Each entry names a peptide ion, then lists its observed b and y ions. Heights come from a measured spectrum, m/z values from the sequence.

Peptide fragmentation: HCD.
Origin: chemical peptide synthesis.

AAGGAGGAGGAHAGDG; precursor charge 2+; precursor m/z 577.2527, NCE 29
826.3438; 1.000 <y_11+>
641.2638; 0.528 <y_8+>
257.1244; 0.468 <b_4+>
769.3223; 0.349 <y_10+>
1011.4239; 0.296 <y_14+>
328.1616; 0.257 <b_5+>
541.7341; 0.209 <y_15++>
143.0815; 0.201 <b_2+>
506.2156; 0.184 <y_14++>
897.3809; 0.178 <y_12+>
456.1837; 0.173 <y_5+>
712.3009; 0.145 <y_9+>
200.1030; 0.119 <b_3+>
527.2208; 0.115 <y_6+>

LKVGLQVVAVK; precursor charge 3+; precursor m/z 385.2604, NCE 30
416.2867; 1.000 <y_4+>
317.2183; 0.931 <y_3+>
147.1128; 0.868 <y_1+>
515.3552; 0.738 <y_5+>
246.1812; 0.720 <y_2+>
242.1863; 0.518 <b_2+>
639.4188; 0.294 <b_6+>
398.2762; 0.247 <b_4+>
813.5193; 0.245 <y_8+>
341.2547; 0.167 <b_3+>
520.8450; 0.155 <y_10++>
643.4138; 0.153 <y_6+>
511.3603; 0.120 <b_5+>
738.4872; 0.079 <b_7+>
320.2130; 0.068 <b_6++>
208.6470; 0.061 <y_4++>
912.5877; 0.055 <y_9+>
159.1128; 0.048 <y_3++>
756.4978; 0.028 <y_7+>

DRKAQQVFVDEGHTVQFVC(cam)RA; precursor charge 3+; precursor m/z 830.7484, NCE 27
652.3142; 1.000 <y_11++>
652.3235; 1.000 <y_5+>
780.3821; 0.900 <y_6+>
755.8735; 0.798 <b_13++>
980.4982; 0.745 <y_8+>
879.4506; 0.655 <y_7+>
806.3973; 0.630 <b_14++>
559.2822; 0.512 <y_9++>
855.9315; 0.324 <b_15++>
587.7929; 0.290 <y_10++>
594.3120; 0.275 <b_10++>
1187.6167; 0.240 <b_10+>
993.4951; 0.224 <b_17++>
919.9608; 0.209 <b_16++>
406.1867; 0.201 <y_3+>
832.8961; 0.167 <y_14++>
1123.0446; 0.153 <b_19++>
687.3441; 0.145 <b_12++>
826.4530; 0.143 <b_7+>
1174.5786; 0.141 <y_10+>
505.2551; 0.140 <y_4+>
973.5214; 0.131 <b_8+>
471.2674; 0.128 <b_4+>
1373.6808; 0.128 <b_12+>
727.3846; 0.120 <b_6+>
487.2643; 0.117 <b_8++>
709.8277; 0.114 <y_12++>
413.7301; 0.104 <b_7++>
536.7985; 0.100 <b_9++>
246.1561; 0.090 <y_2+>
400.2303; 0.084 <b_3+>

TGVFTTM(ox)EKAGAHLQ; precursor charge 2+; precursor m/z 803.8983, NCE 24
730.8638; 1.000 <b_14++>
675.3295; 0.723 <y_12++>
674.3217; 0.596 <b_13++>
258.1448; 0.389 <b_3+>
1202.5834; 0.232 <y_11+>
1101.5358; 0.228 <y_10+>
260.1605; 0.194 <y_2+>
601.7953; 0.194 <y_11++>
397.2194; 0.191 <y_3+>
596.3151; 0.180 <y_6+>
724.8638; 0.170 <y_13++>
525.2780; 0.156 <y_5+>
724.4100; 0.147 <y_7+>
853.4526; 0.136 <y_8+>
1000.4880; 0.133 <y_9+>
1210.5773; 0.132 <b_12+>
1349.6519; 0.113 <y_12+>
1347.6361; 0.092 <b_13+>
405.2133; 0.091 <b_4+>
753.3745; 0.088 <y_14++>
1082.5187; 0.084 <b_10+>
506.2609; 0.075 <b_5+>
147.0764; 0.070 <y_1+>
551.2715; 0.064 <y_10++>
1011.4816; 0.053 <b_9+>
159.0764; 0.049 <b_2+>
754.3440; 0.045 <b_7+>
883.3866; 0.045 <b_8+>
468.2565; 0.041 <y_4+>
1139.5402; 0.041 <b_11+>
607.3086; 0.033 <b_6+>
1460.7202; 0.015 <b_14+>

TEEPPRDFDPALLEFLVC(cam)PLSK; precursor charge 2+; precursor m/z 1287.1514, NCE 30
1087.4691; 1.000 <b_9+>
444.2816; 0.849 <y_4+>
604.3123; 0.616 <y_5+>
1486.8337; 0.475 <y_13+>
805.8885; 0.287 <b_14++>
1107.5850; 0.276 <y_19++>
879.4227; 0.230 <b_15++>
684.8251; 0.168 <b_12++>
234.1448; 0.163 <y_2+>
703.3807; 0.145 <y_6+>
963.5332; 0.113 <y_8+>
741.3672; 0.111 <b_13++>
1610.7697; 0.109 <b_14+>
1368.6431; 0.108 <b_12+>
935.9647; 0.102 <b_16++>
816.4648; 0.099 <y_7+>
1969.9906; 0.084 <b_17+>
1092.5758; 0.082 <y_9+>
1481.7271; 0.074 <b_13+>
1870.9221; 0.070 <b_16+>
1255.5590; 0.065 <b_11+>
1205.6599; 0.052 <y_10+>
1172.1063; 0.050 <y_20++>
985.4989; 0.049 <b_17++>
825.3737; 0.038 <b_7+>